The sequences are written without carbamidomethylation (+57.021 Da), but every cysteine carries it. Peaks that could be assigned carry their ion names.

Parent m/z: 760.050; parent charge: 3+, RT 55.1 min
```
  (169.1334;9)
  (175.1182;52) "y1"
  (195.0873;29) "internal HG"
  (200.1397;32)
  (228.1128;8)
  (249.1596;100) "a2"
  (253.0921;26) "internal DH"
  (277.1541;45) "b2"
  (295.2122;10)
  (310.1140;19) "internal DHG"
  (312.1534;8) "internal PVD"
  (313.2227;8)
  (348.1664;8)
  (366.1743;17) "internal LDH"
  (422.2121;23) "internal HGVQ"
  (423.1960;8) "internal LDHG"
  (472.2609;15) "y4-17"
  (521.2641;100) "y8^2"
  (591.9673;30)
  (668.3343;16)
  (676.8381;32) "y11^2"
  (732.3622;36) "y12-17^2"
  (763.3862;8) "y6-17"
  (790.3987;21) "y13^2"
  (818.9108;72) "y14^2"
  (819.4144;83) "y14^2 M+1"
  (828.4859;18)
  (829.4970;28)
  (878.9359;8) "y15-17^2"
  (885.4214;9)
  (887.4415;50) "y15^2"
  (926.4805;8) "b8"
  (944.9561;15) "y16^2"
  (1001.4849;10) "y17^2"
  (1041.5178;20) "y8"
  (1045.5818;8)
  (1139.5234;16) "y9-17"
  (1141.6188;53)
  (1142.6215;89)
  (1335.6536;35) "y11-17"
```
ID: YLLDHGVQPVDFNQYGTRR
Posterior probability: 90%
Molecular formula: C102H152N30O30
Calculated monoisotopic mass: 2277.1291 Da
Matched intensity: 72%
Measured neutral mass: 2277.128 Da

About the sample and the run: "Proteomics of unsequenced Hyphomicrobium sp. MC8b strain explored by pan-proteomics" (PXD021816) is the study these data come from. The sample originates from Hyphomicrobium sp. MC8b. Sample details: strain: MC8b; material: cells; medium: mineral minimal medium; time: exponential phase; genome: PRJEB40967. The protein sample was treated with trypsin for digestion. Tandem mass spectra were obtained on Q Exactive HF.